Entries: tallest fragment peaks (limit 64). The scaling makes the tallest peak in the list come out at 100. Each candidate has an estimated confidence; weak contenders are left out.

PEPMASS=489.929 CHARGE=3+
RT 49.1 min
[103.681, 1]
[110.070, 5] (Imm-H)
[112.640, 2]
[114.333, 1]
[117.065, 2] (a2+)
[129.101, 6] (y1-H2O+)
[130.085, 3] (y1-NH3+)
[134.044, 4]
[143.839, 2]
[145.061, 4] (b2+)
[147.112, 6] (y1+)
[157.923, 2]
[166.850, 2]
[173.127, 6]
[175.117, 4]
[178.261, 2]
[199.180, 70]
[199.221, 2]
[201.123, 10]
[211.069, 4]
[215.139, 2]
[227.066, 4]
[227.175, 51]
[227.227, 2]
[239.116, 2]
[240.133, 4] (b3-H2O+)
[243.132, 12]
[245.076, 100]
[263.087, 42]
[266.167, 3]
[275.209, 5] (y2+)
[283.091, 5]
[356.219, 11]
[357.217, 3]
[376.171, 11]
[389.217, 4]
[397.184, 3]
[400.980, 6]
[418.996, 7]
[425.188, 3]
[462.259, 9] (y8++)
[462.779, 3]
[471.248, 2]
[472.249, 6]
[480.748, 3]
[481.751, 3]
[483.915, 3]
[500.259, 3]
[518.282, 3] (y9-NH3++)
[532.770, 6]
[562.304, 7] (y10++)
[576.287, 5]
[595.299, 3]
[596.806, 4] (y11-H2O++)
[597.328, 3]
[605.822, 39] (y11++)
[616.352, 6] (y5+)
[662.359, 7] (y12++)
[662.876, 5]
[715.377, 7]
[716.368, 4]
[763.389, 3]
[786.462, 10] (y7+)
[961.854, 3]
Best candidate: GSISAEHGIGFHKK - 0.99
Elemental formula: C65H102N20O19 | Calculated monoisotopic mass: 1466.7630 Da | Backbone bonds with an ion: 8 of 13 | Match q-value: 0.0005 | Observed mass: 1466.765 Da

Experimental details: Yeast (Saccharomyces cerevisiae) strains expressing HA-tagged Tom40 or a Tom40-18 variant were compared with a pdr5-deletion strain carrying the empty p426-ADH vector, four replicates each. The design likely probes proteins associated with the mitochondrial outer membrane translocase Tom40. Sample details: organism: Saccharomyces cerevisiae. The protease used was trypsin. The method of fragmentation was HCD.